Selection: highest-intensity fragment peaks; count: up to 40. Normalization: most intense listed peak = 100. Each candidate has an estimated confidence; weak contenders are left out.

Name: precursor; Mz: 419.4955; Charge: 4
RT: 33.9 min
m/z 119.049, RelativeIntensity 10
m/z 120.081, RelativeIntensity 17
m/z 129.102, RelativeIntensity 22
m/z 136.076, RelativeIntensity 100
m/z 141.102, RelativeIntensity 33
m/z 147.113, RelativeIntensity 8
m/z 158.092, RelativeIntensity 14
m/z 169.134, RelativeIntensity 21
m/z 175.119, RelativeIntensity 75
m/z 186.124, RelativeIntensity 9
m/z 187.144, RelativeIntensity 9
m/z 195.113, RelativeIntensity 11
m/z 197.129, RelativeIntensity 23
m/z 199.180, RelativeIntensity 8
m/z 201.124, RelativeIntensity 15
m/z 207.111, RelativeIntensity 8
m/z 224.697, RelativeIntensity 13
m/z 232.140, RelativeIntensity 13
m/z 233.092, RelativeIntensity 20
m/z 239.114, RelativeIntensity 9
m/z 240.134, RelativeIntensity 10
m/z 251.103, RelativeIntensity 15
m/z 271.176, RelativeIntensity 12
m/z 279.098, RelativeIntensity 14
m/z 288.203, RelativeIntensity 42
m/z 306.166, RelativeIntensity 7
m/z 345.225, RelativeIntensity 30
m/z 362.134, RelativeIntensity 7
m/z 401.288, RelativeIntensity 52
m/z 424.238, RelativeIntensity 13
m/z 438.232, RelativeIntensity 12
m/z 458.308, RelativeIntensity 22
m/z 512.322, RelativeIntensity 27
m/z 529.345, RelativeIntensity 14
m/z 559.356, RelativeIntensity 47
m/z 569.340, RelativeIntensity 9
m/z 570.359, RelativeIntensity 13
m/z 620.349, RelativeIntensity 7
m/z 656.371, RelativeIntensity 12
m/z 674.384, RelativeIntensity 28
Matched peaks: 175.119: y1; 288.203: y2; 401.288: y3; 529.345: y4; 186.124: b1; 438.232: b7^2; 158.092: y1-NH3; 271.176: y2-NH3; 512.322: y4-NH3; 169.134: internal-PV-CO; 197.129: internal-PV; 233.092: internal-SY-H2O; 251.103: internal-SY; 136.076: immonium Y
Possible identities:
  [Carbamidomethyl]-KSYKDPVVATQIIR [30%]
  K[Carbamidomethyl]SYKDPVVATQIIR [5%]
These differ only in where the modification sits.
Precursor neutral mass: 1673.953 Da

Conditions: Organism: Streptomyces peucetius subsp. caesius. Proteins were subjected to digestion with trypsin. Mass spectrometer: Q Exactive HF. Fragmentation method: HCD.